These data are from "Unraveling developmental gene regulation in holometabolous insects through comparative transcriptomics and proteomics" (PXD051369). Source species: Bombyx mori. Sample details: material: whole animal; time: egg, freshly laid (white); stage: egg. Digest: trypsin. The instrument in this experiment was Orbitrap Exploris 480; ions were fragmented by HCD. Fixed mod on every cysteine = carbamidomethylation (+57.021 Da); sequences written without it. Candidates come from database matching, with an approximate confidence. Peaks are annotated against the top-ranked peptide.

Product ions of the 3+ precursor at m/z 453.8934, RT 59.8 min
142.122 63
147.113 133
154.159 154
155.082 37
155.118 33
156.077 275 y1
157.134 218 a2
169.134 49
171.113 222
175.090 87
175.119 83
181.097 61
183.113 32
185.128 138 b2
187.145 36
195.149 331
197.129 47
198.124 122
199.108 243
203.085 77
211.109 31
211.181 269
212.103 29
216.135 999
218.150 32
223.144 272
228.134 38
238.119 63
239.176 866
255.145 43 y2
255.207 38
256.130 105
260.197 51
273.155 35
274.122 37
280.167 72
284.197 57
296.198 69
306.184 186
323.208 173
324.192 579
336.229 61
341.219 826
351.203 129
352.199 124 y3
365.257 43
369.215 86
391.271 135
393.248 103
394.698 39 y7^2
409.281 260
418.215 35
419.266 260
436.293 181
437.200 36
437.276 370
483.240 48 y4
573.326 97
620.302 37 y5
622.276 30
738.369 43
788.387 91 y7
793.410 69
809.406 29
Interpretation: LAAMANPAHMPVH
Assignment confidence: fairly confident
Modifications: none | Bonds covered: 7 of 12 | From protein: Sec13-like protein (732957, Q1HPY4) | Protein's organism: Bombyx mori | Neutral mass: 1358.658 Da